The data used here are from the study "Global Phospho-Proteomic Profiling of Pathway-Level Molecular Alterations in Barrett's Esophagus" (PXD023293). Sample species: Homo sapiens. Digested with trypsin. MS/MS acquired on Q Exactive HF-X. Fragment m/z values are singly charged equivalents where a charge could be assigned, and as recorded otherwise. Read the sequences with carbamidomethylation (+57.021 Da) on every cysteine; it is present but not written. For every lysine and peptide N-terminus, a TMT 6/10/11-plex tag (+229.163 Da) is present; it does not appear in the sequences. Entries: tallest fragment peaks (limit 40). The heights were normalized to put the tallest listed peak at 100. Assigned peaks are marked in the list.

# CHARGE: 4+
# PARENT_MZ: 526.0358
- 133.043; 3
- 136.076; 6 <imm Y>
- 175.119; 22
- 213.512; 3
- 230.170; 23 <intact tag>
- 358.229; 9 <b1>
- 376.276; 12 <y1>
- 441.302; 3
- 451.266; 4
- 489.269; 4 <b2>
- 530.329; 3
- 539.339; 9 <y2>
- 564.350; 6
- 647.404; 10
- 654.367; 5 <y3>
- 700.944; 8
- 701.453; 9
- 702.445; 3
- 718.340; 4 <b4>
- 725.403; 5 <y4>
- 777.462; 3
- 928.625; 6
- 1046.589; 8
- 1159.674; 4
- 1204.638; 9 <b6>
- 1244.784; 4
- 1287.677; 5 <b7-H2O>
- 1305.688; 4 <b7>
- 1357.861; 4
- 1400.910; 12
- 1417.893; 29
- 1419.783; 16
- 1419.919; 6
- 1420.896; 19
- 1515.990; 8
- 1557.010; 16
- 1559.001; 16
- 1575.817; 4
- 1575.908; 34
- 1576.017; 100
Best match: QMNDEKTAADYK
Probability: 0.99
Runners-up: nothing close
PTMs: only the fixed ones
Precursor mass error: +0.5 ppm
Share of listed intensity explained: 21%
Observed mass: 2100.114 Da
Residues whose order the peaks leave open: N3-D4, E5-K6